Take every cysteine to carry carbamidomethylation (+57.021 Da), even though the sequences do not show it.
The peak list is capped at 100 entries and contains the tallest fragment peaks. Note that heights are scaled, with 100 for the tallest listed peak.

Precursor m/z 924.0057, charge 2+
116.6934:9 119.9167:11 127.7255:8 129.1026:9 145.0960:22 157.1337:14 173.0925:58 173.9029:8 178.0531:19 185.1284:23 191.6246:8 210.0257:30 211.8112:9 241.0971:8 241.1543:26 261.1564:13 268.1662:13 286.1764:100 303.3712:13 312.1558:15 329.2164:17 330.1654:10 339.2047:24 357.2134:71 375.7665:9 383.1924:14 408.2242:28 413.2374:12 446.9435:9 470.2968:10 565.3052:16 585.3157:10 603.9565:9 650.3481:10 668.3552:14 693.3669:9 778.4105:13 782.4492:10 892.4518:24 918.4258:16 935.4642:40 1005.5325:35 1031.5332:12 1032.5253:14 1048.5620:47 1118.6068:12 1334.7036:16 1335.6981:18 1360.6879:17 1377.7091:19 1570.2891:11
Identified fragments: 129.1026 [y1-H2O] | 145.0960 [a2] | 157.1337 [int AL-CO] | 173.0925 [b2] | 185.1284 [int AL] | 261.1564 [y2] | 268.1662 [b3-H2O] | 286.1764 [b3] | 312.1558 [int IDT-H2O] | 329.2164 [a4] | 330.1654 [int IDT] | 339.2047 [b4-H2O] | 357.2134 [b4] | 408.2242 [y3] | 413.2374 [int LAID] | 470.2968 [b5] | 565.3052 [y4] | 585.3157 [b6] | 668.3552 [b7-H2O] | 693.3669 [y5] | 935.4642 [y7] | 1031.5332 [y8-NH3] | 1048.5620 [y8] | 1360.6879 [y11-NH3] | 1377.7091 [y11]
Hits:
#1 TALAIDTIINQQR[Deamidated]FNK | fairly confident, 90%
Modified residues: citrullination on R13
Elemental formula: C81H135N23O26
Calculated mass: 1845.9949 Da
Precursor mass error: +1.1 ppm
Intensity explained: 63%
Bond coverage: 11 of 15
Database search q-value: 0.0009
Stretches of unproven order: T1-A2, T7-I8, N10-Q11, N15-K16

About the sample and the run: The protease here was trypsin. Instrument: Q Exactive; fragmentation: HCD.